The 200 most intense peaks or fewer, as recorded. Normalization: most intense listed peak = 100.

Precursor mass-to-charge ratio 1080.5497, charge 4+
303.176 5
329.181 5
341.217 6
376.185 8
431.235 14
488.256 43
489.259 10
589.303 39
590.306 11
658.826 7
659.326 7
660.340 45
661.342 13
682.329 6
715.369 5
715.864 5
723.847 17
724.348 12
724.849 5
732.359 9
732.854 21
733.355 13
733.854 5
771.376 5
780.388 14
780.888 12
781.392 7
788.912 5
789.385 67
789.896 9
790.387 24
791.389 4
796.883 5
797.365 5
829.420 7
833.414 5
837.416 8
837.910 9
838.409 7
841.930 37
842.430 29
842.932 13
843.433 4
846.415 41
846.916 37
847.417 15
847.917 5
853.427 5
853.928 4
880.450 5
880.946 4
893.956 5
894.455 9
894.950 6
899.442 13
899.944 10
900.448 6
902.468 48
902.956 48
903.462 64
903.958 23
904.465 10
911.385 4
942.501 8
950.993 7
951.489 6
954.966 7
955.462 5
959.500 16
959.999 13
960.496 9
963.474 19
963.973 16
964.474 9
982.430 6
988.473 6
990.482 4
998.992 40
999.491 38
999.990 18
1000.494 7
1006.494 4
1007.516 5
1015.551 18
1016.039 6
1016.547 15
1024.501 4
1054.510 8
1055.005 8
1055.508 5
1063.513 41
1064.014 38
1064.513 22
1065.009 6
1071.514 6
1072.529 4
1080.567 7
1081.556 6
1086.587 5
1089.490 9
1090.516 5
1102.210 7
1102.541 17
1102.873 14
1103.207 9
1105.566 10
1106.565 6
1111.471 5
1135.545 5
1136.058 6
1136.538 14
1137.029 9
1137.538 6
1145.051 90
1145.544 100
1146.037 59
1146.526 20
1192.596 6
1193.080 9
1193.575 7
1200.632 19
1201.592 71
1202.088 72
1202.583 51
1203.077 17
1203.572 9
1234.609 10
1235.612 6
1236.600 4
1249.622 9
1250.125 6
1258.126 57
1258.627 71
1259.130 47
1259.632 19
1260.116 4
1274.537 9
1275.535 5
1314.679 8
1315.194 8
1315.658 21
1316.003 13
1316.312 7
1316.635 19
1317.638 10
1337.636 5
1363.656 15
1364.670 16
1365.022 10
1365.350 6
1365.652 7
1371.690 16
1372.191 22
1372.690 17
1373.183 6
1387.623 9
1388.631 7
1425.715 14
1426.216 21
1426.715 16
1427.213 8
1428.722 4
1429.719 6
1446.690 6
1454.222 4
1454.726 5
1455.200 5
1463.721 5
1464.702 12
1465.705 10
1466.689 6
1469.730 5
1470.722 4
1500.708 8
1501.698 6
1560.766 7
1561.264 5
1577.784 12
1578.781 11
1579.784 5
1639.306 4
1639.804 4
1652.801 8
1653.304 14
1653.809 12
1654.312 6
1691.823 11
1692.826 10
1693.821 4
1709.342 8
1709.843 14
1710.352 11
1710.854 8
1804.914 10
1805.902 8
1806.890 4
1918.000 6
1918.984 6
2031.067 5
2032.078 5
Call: VEFPEARIYEETLNILLYEAQDGRGPDNALLEATGGAAGR
Confidence: 99%
Could also be: -
Modifications: none
Formula: C189H296N52O64
Precursor mass error: +4.4 ppm
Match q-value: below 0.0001
Order not fixed by the main ion series: V1-F3, P4-R7, G23-R24, G36-A37, A38-R40
Identified fragments: 303.176 -> y3, 329.181 -> internal TLN, 341.217 -> internal LNI, 376.185 -> b3, 431.235 -> y5, 488.256 -> y6, 489.259 -> y6 M+1, 589.303 -> y7, 590.306 -> y7 M+1, 660.340 -> y8, 661.342 -> y8 M+1, 682.329 -> b11²⁺, 723.847 -> b12-H2O²⁺, 724.348 -> b12-H2O²⁺ M+1, 724.849 -> b12-H2O²⁺ M+2, 732.854 -> b12²⁺, 733.355 -> b12²⁺ M+1, 733.854 -> b12²⁺ M+2, 771.376 -> y9-H2O, 780.388 -> b13-H2O²⁺, 780.888 -> b13-H2O²⁺ M+1, 781.392 -> b13-H2O²⁺ M+2, 789.385 -> y9, 790.387 -> y9 M+1, 791.389 -> y9 M+2, 829.420 -> b7, 833.414 -> y18-NH3²⁺, 837.416 -> b14-H2O²⁺, 841.930 -> y18²⁺, 842.430 -> y18²⁺ M+1, 842.932 -> y18²⁺ M+2, 843.433 -> y18²⁺ M+3, 846.415 -> b14²⁺, 846.916 -> b14²⁺ M+1, 847.417 -> b14²⁺ M+2, 847.917 -> b14²⁺ M+3, 893.956 -> b15-H2O²⁺, 894.455 -> b15-H2O²⁺ M+1, 894.950 -> b15-H2O²⁺ M+2, 899.442 -> y19²⁺, 899.944 -> y19²⁺ M+1, 900.448 -> y19²⁺ M+2, 902.468 -> y10, 902.956 -> b15²⁺, 903.462 -> b15²⁺ M+1, 903.958 -> b15²⁺ M+2, 904.465 -> b15²⁺ M+3, 942.501 -> b8, 950.993 -> b16-NH3²⁺, 951.489 -> b16-NH3²⁺ M+1, 954.966 -> y20-NH3²⁺, 955.462 -> y20-NH3²⁺ M+1, 959.500 -> b16²⁺, 959.999 -> b16²⁺ M+1, 960.496 -> b16²⁺ M+2, 963.474 -> y20²⁺, 963.973 -> y20²⁺ M+1, 964.474 -> y20²⁺ M+2, 990.482 -> y21-NH3²⁺, 998.992 -> y21²⁺, 999.491 -> y21²⁺ M+1, 999.990 -> y21²⁺ M+2, 1000.494 -> y21²⁺ M+3, 1015.551 -> y11, 1016.039 -> b17²⁺, 1016.547 -> y11 M+1, 1054.510 -> y22-H2O²⁺, 1055.005 -> y22-H2O²⁺ M+1, 1055.508 -> y22-H2O²⁺ M+2, 1063.513 -> y22²⁺, 1064.014 -> y22²⁺ M+1, 1064.513 -> y22²⁺ M+2, 1065.009 -> y22²⁺ M+3, 1086.587 -> y12, 1102.210 -> b29³⁺, 1102.541 -> b29³⁺ M+1, 1102.873 -> b29³⁺ M+2, 1103.207 -> b29³⁺ M+3, 1105.566 -> b9, 1106.565 -> b9 M+1, 1136.538 -> y23-NH3²⁺, 1145.051 -> y23²⁺, 1145.544 -> y23²⁺ M+1, 1146.037 -> y23²⁺ M+2, 1193.080 -> y24-NH3²⁺, 1193.575 -> y24-NH3²⁺ M+1, 1200.632 -> y13, 1201.592 -> y24²⁺, 1202.088 -> y24²⁺ M+1, 1202.583 -> y24²⁺ M+2, 1203.077 -> y24²⁺ M+3, 1234.609 -> b10, 1235.612 -> b10 M+1, 1249.622 -> y25-NH3²⁺, 1250.125 -> y25-NH3²⁺ M+1, 1258.126 -> y25²⁺, 1258.627 -> y25²⁺ M+1, 1259.130 -> y25²⁺ M+2, 1259.632 -> y25²⁺ M+3, 1314.679 -> y26²⁺, 1315.658 -> y14, 1363.656 -> b11, 1364.670 -> b11 M+1, 1371.690 -> y27²⁺, 1372.191 -> y27²⁺ M+1, 1372.690 -> y27²⁺ M+2, 1373.183 -> y27²⁺ M+3, 1425.715 -> b24²⁺, 1426.216 -> b24²⁺ M+1, 1426.715 -> b24²⁺ M+2, 1427.213 -> b24²⁺ M+3, 1446.690 -> b12-H2O, 1454.222 -> b25²⁺, 1454.726 -> b25²⁺ M+1, 1464.702 -> b12, 1465.705 -> b12 M+1, 1469.730 -> y16, 1470.722 -> y16 M+1, 1560.766 -> b13-NH3, 1577.784 -> b13, 1578.781 -> b13 M+1, 1579.784 -> b13 M+2, 1652.801 -> b29²⁺, 1653.304 -> b29²⁺ M+1, 1653.809 -> b29²⁺ M+2, 1654.312 -> b29²⁺ M+3, 1691.823 -> b14, 1692.826 -> b14 M+1, 1693.821 -> b14 M+2, 1709.342 -> b30²⁺, 1709.843 -> b30²⁺ M+1, 1710.352 -> b30²⁺ M+2, 1710.854 -> b30²⁺ M+3, 1804.914 -> b15, 1918.000 -> b16, 2031.067 -> b17, 2032.078 -> b17 M+1

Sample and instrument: Sampled organism(s): Mus musculus. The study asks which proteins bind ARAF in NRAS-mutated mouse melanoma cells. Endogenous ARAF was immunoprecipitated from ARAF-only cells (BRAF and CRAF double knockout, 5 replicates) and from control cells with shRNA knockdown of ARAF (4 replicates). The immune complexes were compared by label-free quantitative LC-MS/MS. Experimental condition: strain: NRAS-mutated mouse melanoma cells; material: cultured melanoma cells; medium: HAM F-12 with 10% fetal bovine serum; extract: anti-ARAF immunoprecipitation, on-bead tryptic digest. Proteins were subjected to digestion with trypsin. The instrument was Q Exactive HF-X, and the fragmentation method was HCD.